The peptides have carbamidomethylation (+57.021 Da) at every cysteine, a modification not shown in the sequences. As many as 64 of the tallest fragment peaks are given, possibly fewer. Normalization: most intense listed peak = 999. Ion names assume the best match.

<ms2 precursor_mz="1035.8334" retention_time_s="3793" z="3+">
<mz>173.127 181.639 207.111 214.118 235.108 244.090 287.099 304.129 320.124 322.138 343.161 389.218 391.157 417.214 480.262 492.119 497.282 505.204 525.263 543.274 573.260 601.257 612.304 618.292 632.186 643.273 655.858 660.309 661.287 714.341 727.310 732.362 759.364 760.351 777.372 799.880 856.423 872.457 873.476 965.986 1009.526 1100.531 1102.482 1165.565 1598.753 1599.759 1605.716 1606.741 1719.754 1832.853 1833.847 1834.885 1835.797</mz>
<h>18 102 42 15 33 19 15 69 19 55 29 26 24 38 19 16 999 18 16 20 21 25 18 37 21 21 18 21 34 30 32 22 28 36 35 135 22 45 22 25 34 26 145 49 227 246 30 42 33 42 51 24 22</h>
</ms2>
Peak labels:
497.282  y4
612.304  y5 +D
872.457  y7 +FI
1009.526  y8 +H
1598.753  y13
799.880  y13++
856.423  y14++ +I
235.108  b2 +SF
322.138  b3 +S
777.372  b7
304.129  b3-H2O
417.214  b4-H2O
661.287  b6-NH3
759.364  b7-H2O
760.351  b7-NH3
207.111  a2
214.118  int(NV)
244.090  int(EN)
287.099  int(NGD)
320.124  int(GDF)
343.161  int(ENV)
391.157  int(GDFA)
1599.759  y13 iso1
Interpretation: SFSIENVLNGDFAIPEDTFHFIDPPQR
Certainty: 90%
Also possible: none found
Mods: none; Calculated monoisotopic mass: 3104.4880 Da; Error: -3.1 ppm; Cleavages seen: 9 of 26; Species: Saccharomyces cerevisiae; Order not shown by the fragments: S1-F2, I4-V7, L8-A13, P15-F19, F21-I22, P24-R27

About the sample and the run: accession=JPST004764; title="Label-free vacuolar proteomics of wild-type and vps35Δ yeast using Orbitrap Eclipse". Species sampled: Saccharomyces cerevisiae. Vacuole isolation from stationary-phase cells; digestion with the Preomics iST kit; label-free DDA on an Orbitrap Eclipse with FAIMS (-45/-65 V); Proteome Discoverer search against UniProt yeast, 1% FDR. Experimental condition: strain: BY4741; material: isolated vacuoles; genotype: vps35 deletion; time: stationary phase. Proteolysis was carried out with trypsin. Mass spectrometer: Orbitrap Eclipse. Fragmentation method: HCD.